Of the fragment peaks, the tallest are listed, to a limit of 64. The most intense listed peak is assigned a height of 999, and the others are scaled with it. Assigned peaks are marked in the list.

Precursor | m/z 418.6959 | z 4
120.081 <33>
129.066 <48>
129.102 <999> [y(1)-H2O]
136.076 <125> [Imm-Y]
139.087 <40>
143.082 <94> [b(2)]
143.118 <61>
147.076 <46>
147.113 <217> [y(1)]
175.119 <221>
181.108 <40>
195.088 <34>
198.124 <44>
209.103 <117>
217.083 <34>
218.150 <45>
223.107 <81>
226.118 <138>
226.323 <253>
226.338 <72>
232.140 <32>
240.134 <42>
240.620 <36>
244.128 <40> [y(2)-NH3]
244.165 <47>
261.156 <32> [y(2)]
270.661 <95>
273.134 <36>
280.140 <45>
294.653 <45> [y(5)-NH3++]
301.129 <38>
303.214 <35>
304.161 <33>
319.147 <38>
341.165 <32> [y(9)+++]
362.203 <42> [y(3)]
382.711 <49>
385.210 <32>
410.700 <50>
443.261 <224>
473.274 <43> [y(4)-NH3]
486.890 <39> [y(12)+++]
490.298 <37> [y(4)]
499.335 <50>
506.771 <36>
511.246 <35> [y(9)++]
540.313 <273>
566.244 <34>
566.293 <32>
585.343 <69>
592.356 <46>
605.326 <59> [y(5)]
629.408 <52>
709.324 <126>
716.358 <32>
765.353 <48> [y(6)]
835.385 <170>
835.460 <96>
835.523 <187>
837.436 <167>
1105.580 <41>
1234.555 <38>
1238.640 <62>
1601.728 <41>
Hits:
  AAAHHYGAQC[Carbamidomethyl]DKTNK: 0.99
Elemental formula: C69H106N24O23S; Calculated monoisotopic mass: 1670.7583 Da; Mass error: -2.3 ppm; Explained intensity: 34%; Backbone bonds with an ion: 9 of 14; Protein's organism: Rattus norvegicus; Order not fixed by the main ion series: H4-Y6, G7-Q9

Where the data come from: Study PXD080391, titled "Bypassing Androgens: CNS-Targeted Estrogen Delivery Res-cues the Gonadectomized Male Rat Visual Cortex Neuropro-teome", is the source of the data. The analysed material came from Rattus norvegicus. Protease: trypsin. Data were collected on Orbitrap Exploris 480.